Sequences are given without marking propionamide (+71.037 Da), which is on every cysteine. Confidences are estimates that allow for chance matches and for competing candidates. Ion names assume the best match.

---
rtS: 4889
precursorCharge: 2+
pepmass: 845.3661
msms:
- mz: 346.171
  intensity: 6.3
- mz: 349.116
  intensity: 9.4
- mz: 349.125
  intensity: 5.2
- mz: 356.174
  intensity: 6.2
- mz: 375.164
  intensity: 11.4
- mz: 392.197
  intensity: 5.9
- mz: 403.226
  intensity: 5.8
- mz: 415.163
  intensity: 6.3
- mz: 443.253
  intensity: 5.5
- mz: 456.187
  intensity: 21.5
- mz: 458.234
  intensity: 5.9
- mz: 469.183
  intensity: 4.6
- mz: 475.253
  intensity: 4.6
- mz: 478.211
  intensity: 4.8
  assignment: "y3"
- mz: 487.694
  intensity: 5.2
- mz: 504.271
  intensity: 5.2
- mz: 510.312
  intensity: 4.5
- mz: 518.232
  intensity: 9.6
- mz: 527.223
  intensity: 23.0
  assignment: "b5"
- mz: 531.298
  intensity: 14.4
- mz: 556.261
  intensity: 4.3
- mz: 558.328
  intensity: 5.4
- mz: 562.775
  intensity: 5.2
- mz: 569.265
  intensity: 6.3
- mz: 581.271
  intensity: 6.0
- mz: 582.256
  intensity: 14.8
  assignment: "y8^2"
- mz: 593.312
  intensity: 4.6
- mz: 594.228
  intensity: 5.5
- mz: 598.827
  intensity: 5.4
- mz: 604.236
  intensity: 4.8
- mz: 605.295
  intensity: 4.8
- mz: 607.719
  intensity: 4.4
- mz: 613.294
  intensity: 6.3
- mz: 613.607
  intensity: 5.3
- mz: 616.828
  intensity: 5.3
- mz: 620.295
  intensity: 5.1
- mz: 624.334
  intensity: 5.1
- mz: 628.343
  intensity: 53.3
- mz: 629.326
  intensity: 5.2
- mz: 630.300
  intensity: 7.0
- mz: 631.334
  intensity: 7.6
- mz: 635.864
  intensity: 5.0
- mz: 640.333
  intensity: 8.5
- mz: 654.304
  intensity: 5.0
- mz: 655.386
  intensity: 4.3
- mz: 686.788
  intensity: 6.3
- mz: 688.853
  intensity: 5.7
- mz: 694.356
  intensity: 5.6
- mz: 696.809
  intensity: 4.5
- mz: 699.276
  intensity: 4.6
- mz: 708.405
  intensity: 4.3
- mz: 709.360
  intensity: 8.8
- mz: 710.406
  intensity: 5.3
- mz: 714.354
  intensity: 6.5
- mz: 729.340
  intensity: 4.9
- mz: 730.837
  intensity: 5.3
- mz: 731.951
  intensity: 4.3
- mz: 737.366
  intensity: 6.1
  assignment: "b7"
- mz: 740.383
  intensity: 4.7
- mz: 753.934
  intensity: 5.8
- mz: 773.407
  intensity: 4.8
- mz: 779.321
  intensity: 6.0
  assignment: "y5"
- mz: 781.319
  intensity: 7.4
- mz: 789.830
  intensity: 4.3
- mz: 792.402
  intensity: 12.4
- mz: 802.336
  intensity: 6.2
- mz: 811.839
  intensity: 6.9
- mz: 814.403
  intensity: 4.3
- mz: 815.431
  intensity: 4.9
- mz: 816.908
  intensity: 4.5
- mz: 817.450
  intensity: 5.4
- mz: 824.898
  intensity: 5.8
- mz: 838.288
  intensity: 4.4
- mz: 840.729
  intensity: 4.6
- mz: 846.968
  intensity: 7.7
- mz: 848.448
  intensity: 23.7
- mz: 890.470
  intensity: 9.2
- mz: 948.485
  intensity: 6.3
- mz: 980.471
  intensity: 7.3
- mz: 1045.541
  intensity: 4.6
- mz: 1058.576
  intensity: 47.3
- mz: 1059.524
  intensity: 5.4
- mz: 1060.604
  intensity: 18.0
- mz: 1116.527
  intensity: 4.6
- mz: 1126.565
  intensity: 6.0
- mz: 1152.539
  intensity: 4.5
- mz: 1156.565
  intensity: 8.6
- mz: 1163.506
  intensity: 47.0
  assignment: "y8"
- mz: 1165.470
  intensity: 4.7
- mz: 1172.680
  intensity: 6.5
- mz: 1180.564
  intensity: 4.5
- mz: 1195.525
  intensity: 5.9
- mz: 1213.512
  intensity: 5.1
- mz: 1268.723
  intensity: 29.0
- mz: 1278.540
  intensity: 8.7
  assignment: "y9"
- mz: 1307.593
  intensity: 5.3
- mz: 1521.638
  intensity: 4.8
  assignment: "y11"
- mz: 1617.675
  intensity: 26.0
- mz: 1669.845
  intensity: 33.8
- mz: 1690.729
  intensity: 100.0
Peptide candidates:
  APGWDPLCWDECR, high
Precursor mass error: +6.0 ppm
Intensity explained: 12%
Cleavages seen: 6 of 12
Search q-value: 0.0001
Residues the ladder does not order: A1-P2, G3-W4, P6-L7, W9-D10, E11-R13

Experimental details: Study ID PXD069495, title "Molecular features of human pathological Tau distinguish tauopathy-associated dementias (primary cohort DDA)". The material is from Homo sapiens. Experimental condition: material: cerebral cortex; clinical group: Alzheimer disease; extract: sarkosyl-insoluble fraction. enzyme=trypsin. Instrument of acquisition: timsTOF Pro.